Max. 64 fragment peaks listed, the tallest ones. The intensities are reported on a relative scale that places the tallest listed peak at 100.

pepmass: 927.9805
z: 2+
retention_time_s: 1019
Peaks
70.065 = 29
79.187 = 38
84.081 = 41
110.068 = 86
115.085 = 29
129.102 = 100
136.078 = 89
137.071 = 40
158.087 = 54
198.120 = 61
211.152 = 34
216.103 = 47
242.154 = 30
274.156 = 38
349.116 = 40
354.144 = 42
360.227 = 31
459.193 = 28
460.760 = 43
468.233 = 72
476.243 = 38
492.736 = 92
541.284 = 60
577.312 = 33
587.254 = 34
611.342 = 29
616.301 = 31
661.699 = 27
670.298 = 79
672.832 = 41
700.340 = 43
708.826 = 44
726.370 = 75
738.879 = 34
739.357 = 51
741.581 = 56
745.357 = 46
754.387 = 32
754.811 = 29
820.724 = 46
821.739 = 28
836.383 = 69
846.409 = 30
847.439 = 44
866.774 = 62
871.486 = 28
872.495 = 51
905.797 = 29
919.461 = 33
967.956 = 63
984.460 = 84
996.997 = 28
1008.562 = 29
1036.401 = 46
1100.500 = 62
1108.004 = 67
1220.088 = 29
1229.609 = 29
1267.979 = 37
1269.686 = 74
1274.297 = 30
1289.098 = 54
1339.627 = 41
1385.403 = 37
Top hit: GTYHQLFHPEQLISGK [0.75]; else something else [0.25]
Precursor neutral mass: 1853.946 Da
Matched peaks: 70.065 = immonium P; 84.081 = immonium K-NH3; 110.068 = immonium H; 129.102 = y1-H2O; 136.078 = immonium Y; 459.193 = b4; 492.736 = b8(2+); 541.284 = b9(2+); 587.254 = b5; 700.340 = b6; 726.370 = b12(2+); 846.409 = b15-NH3(2+); 847.439 = b7; 871.486 = y8; 919.461 = precursor-NH3(2+); 984.460 = b8; 1008.562 = y9

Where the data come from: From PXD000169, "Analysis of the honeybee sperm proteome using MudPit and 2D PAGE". Taxon: Apis mellifera. Recorded for this sample: material: sperm; time: adult male, 2-3 weeks after emergence; method: MudPIT, strong cation exchange then C18, Agilent QTOF. The digestion used trypsin.